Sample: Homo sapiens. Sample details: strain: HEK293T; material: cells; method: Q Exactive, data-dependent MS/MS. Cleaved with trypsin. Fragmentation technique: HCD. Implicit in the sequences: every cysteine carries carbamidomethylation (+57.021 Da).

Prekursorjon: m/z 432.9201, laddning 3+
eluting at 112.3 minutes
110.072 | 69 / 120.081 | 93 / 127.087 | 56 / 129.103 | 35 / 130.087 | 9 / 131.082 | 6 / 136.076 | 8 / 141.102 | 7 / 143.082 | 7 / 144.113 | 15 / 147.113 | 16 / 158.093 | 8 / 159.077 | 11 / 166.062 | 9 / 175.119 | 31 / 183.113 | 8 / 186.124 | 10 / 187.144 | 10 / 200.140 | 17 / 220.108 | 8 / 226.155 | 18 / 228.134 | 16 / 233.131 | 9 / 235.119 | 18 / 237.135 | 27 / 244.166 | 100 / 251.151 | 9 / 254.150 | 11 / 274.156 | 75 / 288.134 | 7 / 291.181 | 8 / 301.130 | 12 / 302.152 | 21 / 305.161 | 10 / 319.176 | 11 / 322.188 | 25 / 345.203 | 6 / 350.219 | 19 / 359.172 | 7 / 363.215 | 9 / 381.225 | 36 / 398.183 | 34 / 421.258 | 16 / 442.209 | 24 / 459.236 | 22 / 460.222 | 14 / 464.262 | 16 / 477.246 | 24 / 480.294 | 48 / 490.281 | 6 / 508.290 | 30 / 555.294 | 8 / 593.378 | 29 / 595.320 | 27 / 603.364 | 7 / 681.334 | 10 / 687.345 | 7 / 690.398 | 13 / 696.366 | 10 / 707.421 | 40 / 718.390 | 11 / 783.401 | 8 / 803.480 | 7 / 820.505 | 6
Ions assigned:
- 110.072: imm. H
- 120.081: imm. F
- 129.103: y1-H2O
- 130.087: y1-NH3
- 131.082: int GT-CO
- 144.113: a1
- 147.113: y1
- 159.077: int GT
- 200.140: int IN-CO
- 226.155: y2-H2O
- 228.134: int IN
- 235.119: int HP
- 237.135: int VH
- 244.166: y2
- 291.181: a2
- 302.152: b2-NH3
- 319.176: b2
- 350.219: int IVH
- 359.172: b3-NH3
- 363.215: y3-H2O
- 381.225: y3
- 459.236: b4-H2O
- 460.222: b4-NH3
- 464.262: int NIVH
- 477.246: b4
- 480.294: y4
- 593.378: y5
- 687.345: b6-NH3
- 690.398: y6-NH3
- 707.421: y6
- 803.480: y7-NH3
- 820.505: y7
Proposed sequence: (carb)-KFGTINIVHPK [0.99]
Elemental formula: C60H97N17O15
Calculated monoisotopic mass: 1295.7350 Da
Precursor mass error: +2.7 ppm
Bonds covered: 8 of 10
From protein: Phosphoserine aminotransferase (PSAT1, Q9Y617)
Organism: Homo sapiens
Observed mass: 1295.738 Da